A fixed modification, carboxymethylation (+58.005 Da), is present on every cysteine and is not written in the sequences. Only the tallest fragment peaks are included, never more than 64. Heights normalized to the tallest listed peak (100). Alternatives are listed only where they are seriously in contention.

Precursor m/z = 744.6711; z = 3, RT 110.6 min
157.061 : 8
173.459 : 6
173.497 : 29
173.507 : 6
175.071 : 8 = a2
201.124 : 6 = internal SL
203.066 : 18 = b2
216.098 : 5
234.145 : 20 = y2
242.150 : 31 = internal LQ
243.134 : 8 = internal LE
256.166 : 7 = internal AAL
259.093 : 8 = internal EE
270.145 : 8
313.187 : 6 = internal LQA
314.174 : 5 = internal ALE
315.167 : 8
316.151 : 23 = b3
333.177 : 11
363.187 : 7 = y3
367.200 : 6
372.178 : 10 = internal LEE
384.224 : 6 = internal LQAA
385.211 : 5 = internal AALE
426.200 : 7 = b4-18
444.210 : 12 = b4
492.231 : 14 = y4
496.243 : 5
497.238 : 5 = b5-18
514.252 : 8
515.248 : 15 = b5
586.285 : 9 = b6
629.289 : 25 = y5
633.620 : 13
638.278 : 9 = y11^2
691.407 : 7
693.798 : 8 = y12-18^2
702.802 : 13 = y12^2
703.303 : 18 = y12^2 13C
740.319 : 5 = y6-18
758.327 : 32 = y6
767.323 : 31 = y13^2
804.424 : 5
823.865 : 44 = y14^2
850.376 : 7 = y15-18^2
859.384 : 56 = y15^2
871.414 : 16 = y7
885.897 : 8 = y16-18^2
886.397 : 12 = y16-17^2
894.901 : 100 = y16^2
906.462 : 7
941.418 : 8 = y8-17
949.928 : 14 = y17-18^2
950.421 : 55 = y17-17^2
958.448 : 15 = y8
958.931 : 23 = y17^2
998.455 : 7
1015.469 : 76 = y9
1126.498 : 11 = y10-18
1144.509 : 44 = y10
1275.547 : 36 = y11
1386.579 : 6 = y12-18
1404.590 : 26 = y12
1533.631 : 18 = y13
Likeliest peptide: SDLQAALEEMEGSLEHEESK, firm, 99%
Modifications: none
Chemical formula: C91H146N24O39S
Monoisotopic mass: 2230.9900 Da
Bond coverage: 17 of 19
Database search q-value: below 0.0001
Observed mass: 2230.991 Da
Residues whose order the peaks leave open: S1-D2, S19-K20

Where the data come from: Sample origin: Sus scrofa. Experimental condition: material: vocal fold; treatment: decellularized. Proteolysis was carried out with trypsin. Instrument for these spectra: Orbitrap Fusion.